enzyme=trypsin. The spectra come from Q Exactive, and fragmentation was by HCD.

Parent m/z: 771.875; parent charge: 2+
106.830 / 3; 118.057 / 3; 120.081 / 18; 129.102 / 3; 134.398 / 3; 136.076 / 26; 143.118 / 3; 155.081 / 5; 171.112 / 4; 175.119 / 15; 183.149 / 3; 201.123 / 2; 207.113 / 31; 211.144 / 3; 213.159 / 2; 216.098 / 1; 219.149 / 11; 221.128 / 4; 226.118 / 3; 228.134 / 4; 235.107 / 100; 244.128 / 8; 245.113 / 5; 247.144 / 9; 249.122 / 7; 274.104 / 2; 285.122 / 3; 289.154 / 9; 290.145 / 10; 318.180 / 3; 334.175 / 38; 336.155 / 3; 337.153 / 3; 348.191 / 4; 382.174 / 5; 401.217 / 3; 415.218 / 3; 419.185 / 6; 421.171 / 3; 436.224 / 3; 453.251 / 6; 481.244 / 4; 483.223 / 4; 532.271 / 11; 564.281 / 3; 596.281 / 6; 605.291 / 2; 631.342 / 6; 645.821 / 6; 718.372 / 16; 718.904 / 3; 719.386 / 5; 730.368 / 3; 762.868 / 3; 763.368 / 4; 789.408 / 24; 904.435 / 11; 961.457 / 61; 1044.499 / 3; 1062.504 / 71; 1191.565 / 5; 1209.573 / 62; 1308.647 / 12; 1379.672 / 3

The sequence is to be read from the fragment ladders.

Charge 2+ and m/z 771.875 put the neutral mass of the precursor at 1541.735 Da.

For the y series, read from the C-terminus and start from water plus a proton (19.018):
y1 175.119: +156.101 = R
y2 290.145: +115.026 = D
y(n) 631.342: +341.197 = a stretch of undetermined residues
y(n) 718.372: +87.030 = S
y(n) 789.408: +71.036 = A
y(n) 904.435: +115.027 = D
y(n) 961.457: +57.022 = G
y(n) 1062.504: +101.047 = T
y(n) 1209.573: +147.069 = F
y(n) 1308.647: +99.074 = V
y(n) 1379.672: +71.025 = A
Last y ion to MH+: 163.07 = Y

b series, read from the N-terminus, beginning at a proton (1.007):
b2 235.107: +234.100 = a mass that would fit A + Y, or F + S, or H + P
b3 334.175: +99.068 = V
b4 481.244: +147.069 = F

Sequence with mass gaps: YAVFTGDAS<341.197>DR.

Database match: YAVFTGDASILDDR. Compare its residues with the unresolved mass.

341.197: ILD, 341.195 by calculation
Calculated mass 1541.736 Da; observed 1541.735 Da.

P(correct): 99%
Peaks accounted for:
ion	m/z
y(1)+	175.119
y(2)+	290.145
y(5)+	631.342
y(6)+	718.372
y(7)+	789.408
y(8)+	904.435
y(9)+	961.457
y(10)+	1062.504
y(11)+	1209.573
y(11)++	605.291
y(12)+	1308.647
y(13)+	1379.672
b(2)+	235.107
b(3)+	334.175
b(4)+	481.244
y(10)-H2O+	1044.499
y(11)-H2O+	1191.565
y(11)-H2O++	596.281
y(12)-H2O++	645.821
b(5)-H2O+	564.281
a(2)+	207.113
a(4)+	453.251
precursor-H2O++	762.868
precursor-NH3++	763.368
int AV-CO	143.118
int AV	171.112
int SI	201.123
int VF-CO	219.149
int FT-CO	221.128
int VF	247.144
int FT	249.122
int TGD	274.104
int AVF	318.180
int VFT	348.191
int FTGD	421.171
F immonium	120.081
Y immonium	136.076